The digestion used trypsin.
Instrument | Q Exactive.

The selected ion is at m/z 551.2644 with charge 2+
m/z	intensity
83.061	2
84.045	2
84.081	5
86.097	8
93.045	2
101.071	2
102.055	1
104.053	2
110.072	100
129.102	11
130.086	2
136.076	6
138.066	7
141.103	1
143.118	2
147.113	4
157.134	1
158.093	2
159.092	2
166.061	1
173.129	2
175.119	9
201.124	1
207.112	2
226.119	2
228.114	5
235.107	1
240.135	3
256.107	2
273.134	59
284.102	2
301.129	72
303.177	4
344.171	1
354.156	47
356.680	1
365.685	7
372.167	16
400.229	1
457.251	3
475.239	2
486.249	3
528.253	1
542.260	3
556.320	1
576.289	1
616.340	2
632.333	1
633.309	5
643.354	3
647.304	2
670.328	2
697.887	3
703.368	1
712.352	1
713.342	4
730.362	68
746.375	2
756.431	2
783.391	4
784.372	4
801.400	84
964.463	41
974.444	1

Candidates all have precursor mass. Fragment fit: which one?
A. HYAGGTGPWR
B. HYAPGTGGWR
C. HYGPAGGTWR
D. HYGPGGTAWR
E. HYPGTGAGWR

HYAPGTGGWR (B).

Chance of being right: 99%
Peaks accounted for: 175.12 (y1); 475.24 (y4); 576.29 (y5); 633.31 (y6); 730.36 (y7); 365.69 (y7²⁺); 801.40 (y8); 964.46 (y9); 301.13 (b2); 372.17 (b3); 158.09 (y1-NH3); 712.35 (y7-H2O); 713.34 (y7-NH3); 356.68 (y7-H2O²⁺); 783.39 (y8-H2O); 784.37 (y8-NH3); 354.16 (b3-H2O); 273.13 (a2); 344.17 (a3); 542.26 (precursor-H2O²⁺); 207.11 (internal-YA-CO); 226.12 (internal-APG); 235.11 (internal-YA); 110.07 (immonium H); 136.08 (immonium Y); 159.09 (immonium W)